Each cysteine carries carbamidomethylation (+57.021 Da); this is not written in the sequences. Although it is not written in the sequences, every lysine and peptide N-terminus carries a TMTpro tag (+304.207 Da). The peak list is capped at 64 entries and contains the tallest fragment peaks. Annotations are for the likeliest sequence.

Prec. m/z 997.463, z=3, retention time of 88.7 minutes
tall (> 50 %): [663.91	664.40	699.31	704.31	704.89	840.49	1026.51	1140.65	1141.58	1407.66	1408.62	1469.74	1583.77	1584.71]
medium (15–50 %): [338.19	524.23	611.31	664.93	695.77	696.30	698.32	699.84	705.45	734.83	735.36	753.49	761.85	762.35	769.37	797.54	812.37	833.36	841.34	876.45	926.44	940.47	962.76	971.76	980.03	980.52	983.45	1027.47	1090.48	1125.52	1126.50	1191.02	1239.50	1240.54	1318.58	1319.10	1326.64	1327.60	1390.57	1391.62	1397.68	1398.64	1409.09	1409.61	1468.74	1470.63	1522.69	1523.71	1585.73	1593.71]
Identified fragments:
338.19 y2
524.23 y3
611.31 y4
698.32 y5
812.37 y6
940.47 y7
1125.52 y9
1239.50 y10
1407.66 y12
704.31 y12++
1522.69 y13
761.85 y13++
1593.71 y14
797.54 y14++
833.36 y15++
769.37 b4
840.49 b5
1026.51 b6
1140.65 b7
1326.64 b8
1397.68 b9
1468.74 b10
1583.77 b11
876.45 b13++
1090.48 b17++
1191.02 b19++
1327.60 b21++
1408.62 b22++
1318.58 b21-H2O++ or b21-NH3++
841.34 b5 M+1
1027.47 b6 M+1
1126.50 y9 M+1
1141.58 b7 M+1
1398.64 b9 M+1
1523.71 y13 M+1
1584.71 b11 M+1
Sequences that fit:
1. SYVDAWNWAADPANGQQNSSWYR (confidence 99%)
Molecular formula: C128[13C]7H185N35[15N]2O41
Calculated monoisotopic mass: 2989.3704 Da
Intensity explained: 62%
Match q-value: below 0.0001
Source protein: Dipeptide-binding ABC transporter, periplasmic substrate-binding component (KY5_5211, A0A291QEU3)

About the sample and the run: The sample was sourced from Streptomyces formicae. Sample conditions: material: whole-cell biomass; medium: SFM agar; time: 5 days growth. Proteins were digested with trypsin. Acquisition details: instrument Orbitrap Eclipse, fragmentation CID. Fragment masses are of low resolution, good to about 0.5 m/z.